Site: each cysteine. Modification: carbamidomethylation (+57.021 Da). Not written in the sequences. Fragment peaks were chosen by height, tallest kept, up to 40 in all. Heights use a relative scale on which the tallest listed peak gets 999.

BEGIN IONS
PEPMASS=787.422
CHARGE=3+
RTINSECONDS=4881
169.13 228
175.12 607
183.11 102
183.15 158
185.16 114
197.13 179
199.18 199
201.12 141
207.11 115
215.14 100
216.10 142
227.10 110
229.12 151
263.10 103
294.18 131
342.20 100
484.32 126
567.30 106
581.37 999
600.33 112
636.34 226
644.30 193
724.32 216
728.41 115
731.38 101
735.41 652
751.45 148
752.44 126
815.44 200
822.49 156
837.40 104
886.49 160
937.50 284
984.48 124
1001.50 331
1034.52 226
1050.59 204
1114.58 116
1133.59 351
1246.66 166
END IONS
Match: GITNLHVPSDVIIDASM[Oxidation]PPVIR
Match probability: 99%
Modified residues: oxidation on M17 | Backbone bonds with an ion: 12 of 21 | Protein's organism: Nitrospira moscoviensis | Observed mass: 2359.244 Da
Explained peaks: {"581.37": "y5", "735.41": "b7", "175.12": "y1", "1133.59": "b11", "1001.50": "y9", "937.50": "y9-CH4SO", "169.13": "internal VP-CO", "1034.52": "b10", "636.34": "b6", "1050.59": "y10-CH4SO", "815.44": "y7", "197.13": "internal VP", "1246.66": "b12", "886.49": "y8", "229.12": "internal ID", "751.45": "y7-CH4SO", "216.10": "internal TN", "201.12": "internal ID-CO", "294.18": "internal PPV", "484.32": "y4", "984.48": "y9-NH3", "1114.58": "y10", "728.41": "y6", "567.30": "b11++", "215.14": "internal IT"}

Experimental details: The sample derives from Nitrospira moscoviensis. Sample details: run type: fraction series; strain: M-1; genome: NZ_CP011801.1; material: cells; medium: NOB mineral salts medium with nitrite; setting: membrane bioreactor, steady state; extract: soluble protein fraction, high pH reversed-phase fractionated; fraction: high pH fraction 6. enzyme=trypsin. Spectra were acquired on Q Exactive.